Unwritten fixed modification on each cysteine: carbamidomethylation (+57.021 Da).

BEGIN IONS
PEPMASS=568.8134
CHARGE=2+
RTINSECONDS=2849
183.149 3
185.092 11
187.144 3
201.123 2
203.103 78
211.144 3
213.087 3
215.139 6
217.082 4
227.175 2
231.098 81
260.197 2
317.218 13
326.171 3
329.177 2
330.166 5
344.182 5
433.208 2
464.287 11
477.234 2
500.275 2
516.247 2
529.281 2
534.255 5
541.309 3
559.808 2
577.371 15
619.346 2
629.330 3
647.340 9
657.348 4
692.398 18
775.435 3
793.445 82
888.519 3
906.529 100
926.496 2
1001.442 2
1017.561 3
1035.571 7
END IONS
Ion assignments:
- 187.144: internal IT-28
- 203.103: a2
- 213.087: b2-18
- 215.139: internal IT
- 217.082: internal TD
- 231.098: b2
- 260.197: y2
- 317.218: y3
- 326.171: b3-18
- 330.166: internal ITD
- 344.182: b3
- 433.208: internal DLFG
- 464.287: y4
- 477.234: internal TDLF
- 559.808: parent-18^2+
- 577.371: y5
- 692.398: y6
- 775.435: y7-18
- 793.445: y7
- 888.519: y8-18
- 906.529: y8
- 1017.561: y9-18
- 1035.571: y9
Candidates: {"TEITDLFGIK": "very strong"}
Monoisotopic mass: 1135.6125 Da
Intensity explained: 88%
Cleavages seen: 8 of 9
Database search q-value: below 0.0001
Source protein: 2-nitropropane dioxygenase-like protein (CTHT_0038630, G0S8M6)
Position in protein: 9-18
Organism: Chaetomium thermophilum
Measured neutral mass: 1135.612 Da
Order not fixed by the main ion series: I9-K10

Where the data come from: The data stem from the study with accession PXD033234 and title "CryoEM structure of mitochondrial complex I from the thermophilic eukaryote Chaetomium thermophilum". The biological source of the sample is Thermochaetoides thermophila. Sample details: material: purified mitochondrial complex I. Proteolytic enzyme: trypsin. Measured on Orbitrap Fusion Lumos (HCD).